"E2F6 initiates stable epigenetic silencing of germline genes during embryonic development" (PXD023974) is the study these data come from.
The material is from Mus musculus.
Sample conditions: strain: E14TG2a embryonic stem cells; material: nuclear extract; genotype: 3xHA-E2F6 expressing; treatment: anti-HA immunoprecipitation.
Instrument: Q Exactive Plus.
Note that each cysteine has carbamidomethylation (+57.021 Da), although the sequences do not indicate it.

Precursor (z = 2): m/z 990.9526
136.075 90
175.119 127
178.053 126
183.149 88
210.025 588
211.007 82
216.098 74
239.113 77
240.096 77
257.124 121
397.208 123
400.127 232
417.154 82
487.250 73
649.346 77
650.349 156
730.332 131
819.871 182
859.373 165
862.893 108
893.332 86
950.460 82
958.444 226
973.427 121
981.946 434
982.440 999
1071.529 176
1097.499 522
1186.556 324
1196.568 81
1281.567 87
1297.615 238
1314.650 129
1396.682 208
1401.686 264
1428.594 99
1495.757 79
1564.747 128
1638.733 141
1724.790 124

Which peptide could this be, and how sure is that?
QQCYSKDIVENYFMR
ID confidence: confident
Not ruled out: none in contention

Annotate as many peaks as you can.
175.119 → y(1)
730.332 → y(5)
859.373 → y(6)
958.444 → y(7)
1071.529 → y(8)
1186.556 → y(9)
1314.650 → y(10)
1401.686 → y(11)
1564.747 → y(12)
1724.790 → y(13)
862.893 → y(13)++
257.124 → b(2)
417.154 → b(3)
1297.615 → y(10)-NH3
239.113 → b(2)-H2O
240.096 → b(2)-NH3
400.127 → b(3)-NH3
981.946 → precursor-H2O++
982.440 → precursor-NH3++
136.075 → immonium Y

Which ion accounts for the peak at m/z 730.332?
For m/z 730.332, the assignment is y(5): the last 5 residues (NYFMR), charge 1+.